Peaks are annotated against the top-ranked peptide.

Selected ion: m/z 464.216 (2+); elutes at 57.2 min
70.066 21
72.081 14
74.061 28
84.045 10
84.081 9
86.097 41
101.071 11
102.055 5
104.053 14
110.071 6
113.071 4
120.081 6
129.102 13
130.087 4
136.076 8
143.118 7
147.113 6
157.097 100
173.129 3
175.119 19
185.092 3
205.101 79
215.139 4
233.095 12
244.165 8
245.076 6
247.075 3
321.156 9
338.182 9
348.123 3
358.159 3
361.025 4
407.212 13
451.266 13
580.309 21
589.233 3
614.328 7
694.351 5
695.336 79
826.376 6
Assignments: {"175.119": "y1", "338.182": "y2", "451.266": "y3", "580.309": "y4", "695.336": "y5", "826.376": "y6", "233.095": "b2", "348.123": "b3", "321.156": "y2-NH3", "74.061": "a1", "205.101": "a2", "245.076": "int N[+0.9840]E", "247.075": "int MN[+0.9840]", "358.159": "int N[+0.9840]EI", "84.045": "immonium E-H2O", "86.097": "immonium L/I", "102.055": "immonium E", "104.053": "immonium M", "136.076": "immonium Y"}
Proposed peptide: TMN[+0.9840]EIYR
Reliability: confident, 99%
Also possible: none in contention
Elemental formula: C39H62N10O14S
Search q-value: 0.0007

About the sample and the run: Organisms in this study: Homo sapiens and Mus musculus. Digestion of the proteins employed trypsin. The data come from Q Exactive.